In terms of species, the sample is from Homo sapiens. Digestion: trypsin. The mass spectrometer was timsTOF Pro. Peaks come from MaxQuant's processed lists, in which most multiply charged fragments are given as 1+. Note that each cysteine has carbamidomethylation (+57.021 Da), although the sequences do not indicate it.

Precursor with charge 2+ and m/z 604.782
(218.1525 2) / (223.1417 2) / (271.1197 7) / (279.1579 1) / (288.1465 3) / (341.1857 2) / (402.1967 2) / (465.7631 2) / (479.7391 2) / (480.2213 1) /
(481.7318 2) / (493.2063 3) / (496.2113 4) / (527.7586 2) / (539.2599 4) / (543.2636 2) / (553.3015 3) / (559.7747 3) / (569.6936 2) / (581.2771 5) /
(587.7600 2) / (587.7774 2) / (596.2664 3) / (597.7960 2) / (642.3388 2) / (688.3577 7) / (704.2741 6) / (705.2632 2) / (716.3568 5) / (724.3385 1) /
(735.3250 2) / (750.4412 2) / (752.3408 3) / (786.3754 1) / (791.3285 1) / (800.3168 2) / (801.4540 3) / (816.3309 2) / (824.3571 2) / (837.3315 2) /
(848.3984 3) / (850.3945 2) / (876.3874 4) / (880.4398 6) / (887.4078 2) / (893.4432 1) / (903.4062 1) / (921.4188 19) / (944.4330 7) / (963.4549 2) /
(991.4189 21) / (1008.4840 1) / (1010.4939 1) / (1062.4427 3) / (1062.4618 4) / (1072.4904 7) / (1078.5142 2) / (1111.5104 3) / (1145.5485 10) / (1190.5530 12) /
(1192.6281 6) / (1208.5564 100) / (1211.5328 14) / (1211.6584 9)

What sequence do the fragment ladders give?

The neutral mass calculated from the precursor m/z 604.782 and charge 2+ is 1207.549 Da.

For the y series, read from the C-terminus and start from water plus a proton (19.018):
y2 218.1525: +199.1347 = a gap that may be A + K (this step gives no order)
y4 493.2063: +275.0538 = a gap that may be C(+57.02) + D (this step gives no order)
y? 824.3571: +331.1508 = a gap, left open
y? 921.4188: +97.0617 = P
Final y -> MH+: 287.14 = a gap that may be M + R, or T + W (this step gives no order)

b ladder, starting at 1.007 for a proton, read from the N-terminus:
b2 288.1465: +287.1392 = a gap that may be M + R, or T + W (this step gives no order)
b? 553.3015: +265.1550 = a gap that may be H + K (this step gives no order)
b? 716.3568: +163.0553 = Y
b? 876.3874: +160.0306 = C(+57.02)
b? 991.4189: +115.0315 = D
b? 1062.4427: +71.0238 = A
Whole peptide (MH+, less water) minus the last b ion: 128.10 = K

Across the two ladders, b 553.3015 to the complement of y 824.3571: 168.09 = a gap that may be A + P (this step gives no order)

The steps fix [gap 287.1392]P[gap 168.09]YCDAK, where a mass stands for residues that they leave open.

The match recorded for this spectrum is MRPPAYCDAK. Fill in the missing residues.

- MR: calculated 287.142, observed 287.1392
- PA: calculated 168.090, observed 168.09
Calculated mass 1207.548 Da; observed 1207.549 Da.

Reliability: 99%
Peak identities: 218.15 y2; 493.21 y4; 824.36 y7; 921.42 y8; 539.26 y9^2+; 288.15 b2; 553.30 b5; 716.36 b6; 876.39 b7; 991.42 b8; 496.21 b8^2+; 1062.44 b9; 903.41 y8-H2O; 271.12 b2-NH3; 688.36 a6; 848.40 a7; 596.27 precursor-NH3^2+; 1208.56 precursor; 704.27 int. PPAYCD